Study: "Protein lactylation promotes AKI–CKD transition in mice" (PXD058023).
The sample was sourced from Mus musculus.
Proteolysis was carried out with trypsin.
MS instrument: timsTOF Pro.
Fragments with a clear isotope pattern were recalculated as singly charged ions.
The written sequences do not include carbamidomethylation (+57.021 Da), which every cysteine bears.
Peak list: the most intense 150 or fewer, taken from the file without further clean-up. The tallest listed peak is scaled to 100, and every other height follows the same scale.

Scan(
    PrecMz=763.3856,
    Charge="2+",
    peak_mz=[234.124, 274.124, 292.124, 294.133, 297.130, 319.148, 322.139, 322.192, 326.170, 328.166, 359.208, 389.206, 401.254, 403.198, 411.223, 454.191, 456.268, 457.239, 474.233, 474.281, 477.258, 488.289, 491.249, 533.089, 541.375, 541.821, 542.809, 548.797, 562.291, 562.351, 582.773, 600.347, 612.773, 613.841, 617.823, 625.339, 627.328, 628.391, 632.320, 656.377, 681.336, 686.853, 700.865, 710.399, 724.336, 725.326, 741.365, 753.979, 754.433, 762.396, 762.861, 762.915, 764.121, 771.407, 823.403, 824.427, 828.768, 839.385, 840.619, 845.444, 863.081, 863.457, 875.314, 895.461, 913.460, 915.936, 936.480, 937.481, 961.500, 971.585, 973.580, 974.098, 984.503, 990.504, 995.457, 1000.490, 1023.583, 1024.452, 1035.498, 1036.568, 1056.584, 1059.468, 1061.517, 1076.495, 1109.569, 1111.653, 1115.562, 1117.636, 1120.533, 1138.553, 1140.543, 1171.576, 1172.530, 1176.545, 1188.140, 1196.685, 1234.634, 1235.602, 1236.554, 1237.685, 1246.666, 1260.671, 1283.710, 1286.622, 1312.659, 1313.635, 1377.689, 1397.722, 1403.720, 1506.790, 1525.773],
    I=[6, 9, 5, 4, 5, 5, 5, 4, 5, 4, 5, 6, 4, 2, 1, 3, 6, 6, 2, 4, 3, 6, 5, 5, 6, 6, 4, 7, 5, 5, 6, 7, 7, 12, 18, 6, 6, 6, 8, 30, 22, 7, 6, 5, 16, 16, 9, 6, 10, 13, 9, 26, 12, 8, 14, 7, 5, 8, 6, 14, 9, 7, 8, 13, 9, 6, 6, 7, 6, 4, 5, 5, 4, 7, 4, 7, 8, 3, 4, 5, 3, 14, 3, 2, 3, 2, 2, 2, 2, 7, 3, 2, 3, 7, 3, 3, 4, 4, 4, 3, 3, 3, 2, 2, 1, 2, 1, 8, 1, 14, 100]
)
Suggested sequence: AGYPLEK[+86.0368]PFDFR
Chance of being right: 35%
Also possible: none found
Neutral mass: 1524.757 Da
Annotation: precursor 1525.773, y5 681.336, y9++ 617.823, b7 845.444, y6 895.461, b3-H2O 274.124, y10 1397.722, b3 292.124, y2 322.192, y9 1234.634